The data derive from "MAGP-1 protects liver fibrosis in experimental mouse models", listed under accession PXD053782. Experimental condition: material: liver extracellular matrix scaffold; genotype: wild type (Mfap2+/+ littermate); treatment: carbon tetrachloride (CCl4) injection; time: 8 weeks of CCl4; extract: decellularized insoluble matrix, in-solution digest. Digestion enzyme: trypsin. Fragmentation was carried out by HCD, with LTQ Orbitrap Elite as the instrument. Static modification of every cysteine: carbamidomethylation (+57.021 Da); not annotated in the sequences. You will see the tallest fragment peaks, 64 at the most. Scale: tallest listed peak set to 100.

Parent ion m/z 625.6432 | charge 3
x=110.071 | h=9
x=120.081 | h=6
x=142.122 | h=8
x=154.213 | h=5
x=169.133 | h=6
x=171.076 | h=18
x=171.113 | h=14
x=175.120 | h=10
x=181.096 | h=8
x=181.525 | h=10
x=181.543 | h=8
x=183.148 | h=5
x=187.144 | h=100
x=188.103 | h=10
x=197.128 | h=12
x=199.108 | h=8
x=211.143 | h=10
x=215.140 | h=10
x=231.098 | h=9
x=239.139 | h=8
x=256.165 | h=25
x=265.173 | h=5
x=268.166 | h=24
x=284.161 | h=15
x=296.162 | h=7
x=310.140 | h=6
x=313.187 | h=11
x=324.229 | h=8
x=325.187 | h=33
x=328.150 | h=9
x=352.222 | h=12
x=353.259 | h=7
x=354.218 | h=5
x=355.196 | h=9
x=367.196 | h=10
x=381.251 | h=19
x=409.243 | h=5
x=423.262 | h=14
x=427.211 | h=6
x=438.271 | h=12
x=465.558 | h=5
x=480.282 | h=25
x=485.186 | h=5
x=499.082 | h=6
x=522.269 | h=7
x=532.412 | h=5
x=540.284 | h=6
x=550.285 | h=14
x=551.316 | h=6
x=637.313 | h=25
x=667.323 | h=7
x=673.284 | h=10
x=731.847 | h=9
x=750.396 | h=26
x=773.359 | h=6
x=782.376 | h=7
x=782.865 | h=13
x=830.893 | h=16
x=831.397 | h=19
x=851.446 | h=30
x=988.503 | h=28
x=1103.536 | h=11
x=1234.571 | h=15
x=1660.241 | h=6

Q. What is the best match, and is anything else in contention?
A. TIPTEVMDHTISPFMR, probability 99%

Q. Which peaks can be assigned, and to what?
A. 187.144 -> a2 | 851.446 -> y7 | 988.503 -> y8 | 750.396 -> y6 | 637.313 -> y5 | 831.397 -> y14(2+) M+1 | 830.893 -> y14(2+) | 1234.571 -> y10 | 171.113 -> internal PT-CO | 550.285 -> y4 | 197.128 -> b2-H2O | 1103.536 -> y9 | 215.140 -> b2 | 673.284 -> internal PTEVMD | 211.143 -> internal IP | 175.120 -> y1 | 731.847 -> y12(2+) | 110.071 -> imm(H) | 328.150 -> internal PTE | 231.098 -> internal TE | 181.096 -> internal PT-H2O | 199.108 -> internal PT | 782.376 -> y13(2+) | 667.323 -> y11(2+) | 773.359 -> y13-H2O(2+) | 120.081 -> imm(F) | 310.140 -> internal PTE-H2O | 183.148 -> internal IP-CO | 485.186 -> internal MDHT

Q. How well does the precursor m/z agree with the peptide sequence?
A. By calculation the m/z is 625.6428, which means an error of +0.6 ppm.

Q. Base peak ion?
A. Peak m/z 187.144 -> a2: the first 2 residues (TI), charge 1+, minus CO.

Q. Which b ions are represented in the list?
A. b2.

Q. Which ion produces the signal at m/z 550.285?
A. Identity of m/z 550.285: y4 - the last 4 residues (PFMR), charge 1+.